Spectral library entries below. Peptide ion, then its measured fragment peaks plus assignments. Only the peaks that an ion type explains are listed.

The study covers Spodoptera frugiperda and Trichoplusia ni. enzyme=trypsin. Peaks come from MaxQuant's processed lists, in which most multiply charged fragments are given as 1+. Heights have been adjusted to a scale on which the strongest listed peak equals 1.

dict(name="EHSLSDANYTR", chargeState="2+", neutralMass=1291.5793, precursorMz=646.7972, peak_list={175.119: (0.05, "y(1)"), 249.098: (0.22, "b(2)-18"), 267.109: (0.29, "b(2)"), 336.132: (0.13, "b(3)-18"), 354.141: (0.07, "b(3)"), 582.278: (0.05, "y(10)^2"), 624.312: (0.15, "y(5)"), 739.346: (0.07, "y(6)"), 826.364: (0.31, "y(7)"), 939.442: (0.28, "y(8)"), 1026.488: (1.00, "y(9)")})
Reliability: 0.99

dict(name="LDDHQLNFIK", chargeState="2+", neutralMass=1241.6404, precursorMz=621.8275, peak_list={120.081: (0.31, "imm. F"), 129.103: (0.25, "y(1)-18"), 130.086: (0.21, "y(1)-17"), 147.113: (0.52, "y(1)"), 201.122: (0.05, "a(2)"), 253.092: (0.05, "internal DH"), 260.197: (0.17, "y(2)"), 375.206: (0.05, "internal LNF"), 418.701: (0.15, "b(7)^2"), 453.208: (0.08, "a(4)"), 481.211: (0.05, "b(4)"), 498.761: (0.05, "y(8)-18^2"), 507.775: (0.18, "y(8)^2"), 521.310: (0.09, "y(4)"), 556.771: (0.05, "y(9)-17^2"), 609.266: (0.21, "b(5)"), 612.827: (0.05, "p-18^2"), 613.322: (0.16, "p-17^2"), 634.393: (0.07, "y(5)"), 722.345: (0.07, "b(6)"), 745.421: (0.06, "y(6)-17"), 762.453: (0.19, "y(6)"), 836.394: (0.56, "b(7)"), 899.508: (0.22, "y(7)"), 955.462: (0.07, "a(8)"), 983.460: (0.68, "b(8)"), 1014.534: (0.06, "y(8)"), 1096.536: (0.13, "b(9)"), 1129.570: (0.23, "y(9)"), 1242.651: (1.00, "p")})
Reliability: 0.99